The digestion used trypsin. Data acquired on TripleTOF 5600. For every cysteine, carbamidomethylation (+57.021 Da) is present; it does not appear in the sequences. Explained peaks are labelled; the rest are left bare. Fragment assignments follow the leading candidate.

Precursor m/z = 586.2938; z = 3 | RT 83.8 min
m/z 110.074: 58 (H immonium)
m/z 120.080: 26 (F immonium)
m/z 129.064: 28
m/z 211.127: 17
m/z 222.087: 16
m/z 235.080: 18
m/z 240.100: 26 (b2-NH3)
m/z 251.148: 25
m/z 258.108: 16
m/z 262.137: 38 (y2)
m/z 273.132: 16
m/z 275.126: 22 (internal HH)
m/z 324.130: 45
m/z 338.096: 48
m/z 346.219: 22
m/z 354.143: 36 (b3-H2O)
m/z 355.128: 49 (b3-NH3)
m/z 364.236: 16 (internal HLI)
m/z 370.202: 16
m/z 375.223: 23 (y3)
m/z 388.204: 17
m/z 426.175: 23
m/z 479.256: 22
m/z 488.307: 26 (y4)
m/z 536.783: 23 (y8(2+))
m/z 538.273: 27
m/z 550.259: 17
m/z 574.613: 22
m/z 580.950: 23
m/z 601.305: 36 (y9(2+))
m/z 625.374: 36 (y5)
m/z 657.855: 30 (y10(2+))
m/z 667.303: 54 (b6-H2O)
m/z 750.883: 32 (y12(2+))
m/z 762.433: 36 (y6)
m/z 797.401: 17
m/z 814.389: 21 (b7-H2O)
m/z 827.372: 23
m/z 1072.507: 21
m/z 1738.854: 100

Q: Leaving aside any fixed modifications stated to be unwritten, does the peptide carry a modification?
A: No, there is none to report.

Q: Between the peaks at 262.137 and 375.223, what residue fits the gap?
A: The gap comes to 113.086. The residue that fits is leucine or isoleucine (L/I), residue mass 113.084.

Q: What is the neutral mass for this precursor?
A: 1755.860 Da, from (m/z − 1.00728) × 3.

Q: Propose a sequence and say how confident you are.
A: {"QQDALEFYHHLIDK": "very strong, 99%"}

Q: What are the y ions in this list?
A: y2, y3, y4, y5, y6, y8, y9, y10 and y12.

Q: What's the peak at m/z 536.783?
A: m/z 536.783 is y8(2+): the last 8 residues (FYHHLIDK), charge 2+.

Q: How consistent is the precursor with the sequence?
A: theoretical_mz=586.2933; error=+0.9 ppm.

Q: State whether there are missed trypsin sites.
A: None.